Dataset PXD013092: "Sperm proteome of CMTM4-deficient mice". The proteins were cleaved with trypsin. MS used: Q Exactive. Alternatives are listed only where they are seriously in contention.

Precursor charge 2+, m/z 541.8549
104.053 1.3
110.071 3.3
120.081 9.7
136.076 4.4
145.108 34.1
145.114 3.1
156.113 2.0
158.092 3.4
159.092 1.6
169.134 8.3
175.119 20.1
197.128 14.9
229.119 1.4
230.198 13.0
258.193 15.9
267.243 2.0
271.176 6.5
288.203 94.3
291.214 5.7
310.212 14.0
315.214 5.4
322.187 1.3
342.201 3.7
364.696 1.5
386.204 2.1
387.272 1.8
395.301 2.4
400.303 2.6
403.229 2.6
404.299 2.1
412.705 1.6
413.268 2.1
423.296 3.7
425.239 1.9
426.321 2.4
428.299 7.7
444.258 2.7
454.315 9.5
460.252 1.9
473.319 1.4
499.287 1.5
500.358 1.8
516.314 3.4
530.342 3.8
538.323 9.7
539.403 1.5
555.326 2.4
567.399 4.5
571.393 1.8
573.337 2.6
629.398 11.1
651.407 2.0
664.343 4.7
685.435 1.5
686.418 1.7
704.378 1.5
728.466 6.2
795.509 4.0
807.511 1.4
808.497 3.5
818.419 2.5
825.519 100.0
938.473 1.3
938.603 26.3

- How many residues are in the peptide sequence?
  The peptide is 8 residues long.

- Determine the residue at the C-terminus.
  That is arginine (R).

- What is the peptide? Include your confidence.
  [+144.1021]-LPVIIDLR (99%)

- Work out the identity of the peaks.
  175.119 y1, 288.203 y2, 403.229 y3, 516.314 y4, 629.398 y5, 728.466 y6, 825.519 y7, 413.268 y7++, 258.193 b1, 454.315 b3, 567.399 b4, 795.509 b6, 158.092 y1-NH3, 271.176 y2-NH3, 386.204 y3-NH3, 499.287 y4-NH3, 807.511 y7-H2O, 808.497 y7-NH3, 230.198 a1, 426.321 a3, 539.403 a4, 169.134 PV-CO internal, 197.128 PV internal, 229.119 ID internal, 310.212 PVI internal, 342.201 IID internal, 423.296 PVII internal, 538.323 PVIID internal, 651.407 PVIIDL internal, 145.108 whole tag

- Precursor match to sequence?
  With a calculated m/z of 541.8563, the error comes to -2.6 ppm.

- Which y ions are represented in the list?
  y1, y2, y3, y4, y5, y6 and y7.